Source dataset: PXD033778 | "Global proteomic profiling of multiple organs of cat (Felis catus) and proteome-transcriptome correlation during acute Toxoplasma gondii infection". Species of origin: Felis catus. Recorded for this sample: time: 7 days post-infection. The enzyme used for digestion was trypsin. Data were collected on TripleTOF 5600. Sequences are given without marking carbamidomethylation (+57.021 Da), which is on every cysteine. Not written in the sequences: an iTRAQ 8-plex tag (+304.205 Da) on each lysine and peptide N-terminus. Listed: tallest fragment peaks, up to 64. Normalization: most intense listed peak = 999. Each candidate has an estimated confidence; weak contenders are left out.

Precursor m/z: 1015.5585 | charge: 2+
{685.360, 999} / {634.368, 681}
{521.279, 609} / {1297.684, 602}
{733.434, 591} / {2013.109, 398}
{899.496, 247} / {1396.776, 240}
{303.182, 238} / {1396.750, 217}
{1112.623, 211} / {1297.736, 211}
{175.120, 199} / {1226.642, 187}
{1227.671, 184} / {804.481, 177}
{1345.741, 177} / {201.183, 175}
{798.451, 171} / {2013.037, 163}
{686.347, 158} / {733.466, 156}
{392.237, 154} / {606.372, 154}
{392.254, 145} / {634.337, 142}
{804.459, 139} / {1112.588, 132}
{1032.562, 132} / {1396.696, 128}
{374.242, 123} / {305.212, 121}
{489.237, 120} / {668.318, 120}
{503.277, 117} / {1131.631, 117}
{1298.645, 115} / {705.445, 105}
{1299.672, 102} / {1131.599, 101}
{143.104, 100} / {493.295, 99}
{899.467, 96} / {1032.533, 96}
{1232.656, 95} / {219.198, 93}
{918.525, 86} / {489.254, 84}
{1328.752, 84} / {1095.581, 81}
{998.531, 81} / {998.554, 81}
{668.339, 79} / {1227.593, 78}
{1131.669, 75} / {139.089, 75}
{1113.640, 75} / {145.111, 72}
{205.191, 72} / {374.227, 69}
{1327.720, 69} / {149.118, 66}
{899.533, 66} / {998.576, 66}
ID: SELVANNVTLPVGEQR - 0.99
Modified residues: only the fixed ones
Theoretical neutral mass: 2029.1111 Da
Precursor error: -4.2 ppm
Bond coverage: 13 of 15
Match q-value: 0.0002
Peaks accounted for: 175.120 -> y_1 | 303.182 -> y_2 | 305.212 -> tag ion | 392.237 -> b_1 | 489.237 -> y_4 | 493.295 -> a_2 | 503.277 -> b_2-H2O | 521.279 -> b_2 | 606.372 -> a_3 | 634.368 -> b_3 | 668.339 -> y_6-NH3 | 685.360 -> y_6 | 705.445 -> a_4 | 733.434 -> b_4 | 798.451 -> y_7 | 804.481 -> b_5 | 899.496 -> y_8 | 918.525 -> b_6 | 998.554 -> y_9 | 1032.562 -> b_7 | 1095.581 -> y_10-NH3 | 1112.623 -> y_10 | 1113.640 -> b_8-H2O | 1131.631 -> b_8 | 1226.642 -> y_11 | 1232.656 -> b_9 | 1297.684 -> y_12 | 1328.752 -> b_10-NH3 | 1345.741 -> b_10 | 1396.750 -> y_13